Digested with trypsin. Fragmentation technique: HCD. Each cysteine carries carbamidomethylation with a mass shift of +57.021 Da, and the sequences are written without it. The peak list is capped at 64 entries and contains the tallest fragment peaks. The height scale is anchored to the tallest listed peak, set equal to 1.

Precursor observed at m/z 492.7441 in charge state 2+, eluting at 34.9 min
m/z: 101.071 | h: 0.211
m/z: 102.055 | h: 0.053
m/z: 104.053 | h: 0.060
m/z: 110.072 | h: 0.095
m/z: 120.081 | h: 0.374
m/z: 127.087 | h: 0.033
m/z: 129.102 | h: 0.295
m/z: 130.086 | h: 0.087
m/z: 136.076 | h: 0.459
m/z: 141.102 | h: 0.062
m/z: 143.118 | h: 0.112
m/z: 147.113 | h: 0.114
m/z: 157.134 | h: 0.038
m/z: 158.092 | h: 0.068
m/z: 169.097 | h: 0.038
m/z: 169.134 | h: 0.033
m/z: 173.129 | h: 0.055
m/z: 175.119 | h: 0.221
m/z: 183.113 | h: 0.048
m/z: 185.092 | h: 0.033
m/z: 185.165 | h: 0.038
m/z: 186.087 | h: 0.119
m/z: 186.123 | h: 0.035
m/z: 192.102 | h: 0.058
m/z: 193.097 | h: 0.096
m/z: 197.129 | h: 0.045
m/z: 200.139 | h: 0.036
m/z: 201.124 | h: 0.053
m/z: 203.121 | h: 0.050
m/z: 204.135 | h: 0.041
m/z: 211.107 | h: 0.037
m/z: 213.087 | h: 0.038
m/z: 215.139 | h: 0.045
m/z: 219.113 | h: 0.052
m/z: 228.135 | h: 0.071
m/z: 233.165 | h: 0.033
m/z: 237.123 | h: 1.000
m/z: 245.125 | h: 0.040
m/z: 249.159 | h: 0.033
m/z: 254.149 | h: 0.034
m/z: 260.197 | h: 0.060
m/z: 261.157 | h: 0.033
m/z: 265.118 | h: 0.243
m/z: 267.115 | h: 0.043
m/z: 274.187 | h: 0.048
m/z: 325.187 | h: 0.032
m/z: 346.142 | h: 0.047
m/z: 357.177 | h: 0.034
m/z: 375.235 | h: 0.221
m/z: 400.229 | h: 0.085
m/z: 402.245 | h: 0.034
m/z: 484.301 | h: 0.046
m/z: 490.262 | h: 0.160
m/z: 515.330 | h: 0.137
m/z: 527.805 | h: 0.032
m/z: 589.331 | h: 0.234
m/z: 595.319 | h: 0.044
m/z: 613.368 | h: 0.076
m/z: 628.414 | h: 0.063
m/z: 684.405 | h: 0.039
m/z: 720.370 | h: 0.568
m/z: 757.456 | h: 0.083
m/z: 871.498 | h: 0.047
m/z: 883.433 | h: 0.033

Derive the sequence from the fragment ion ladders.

Precursor m/z = 492.7441, charge = 2+, neutral mass = 983.474 Da.

y series, read from the C-terminus, beginning at water plus a proton (19.018):
y1 175.119: +156.101 = R
y3 375.235: +200.116 = possibly L/I + S, or T + V (order not shown)
y4 490.262: +115.027 = D
y5 589.331: +99.069 = V
y6 720.370: +131.039 = M
y7 883.433: +163.063 = Y
Remaining mass between the last y ion and MH+: 101.05 = T

Putting the steps together: TYMVD[200.116]R. This is not a full sequence.

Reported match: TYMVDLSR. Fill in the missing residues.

LS accounts for the 200.116 gap (calc. 200.116).
The peptide's calculated mass is 983.475 Da.

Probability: 99%
Assignments:
104.053 imm(M)
136.076 imm(Y)
158.092 y1-NH3
173.129 int(LS-CO)
175.119 y1
183.113 int(LS-H2O)
201.124 int(LS)
237.123 a2
245.125 y2-NH3
265.118 b2
346.142 int(MVD)
375.235 y3
490.262 y4
589.331 y5
720.370 y6
883.433 y7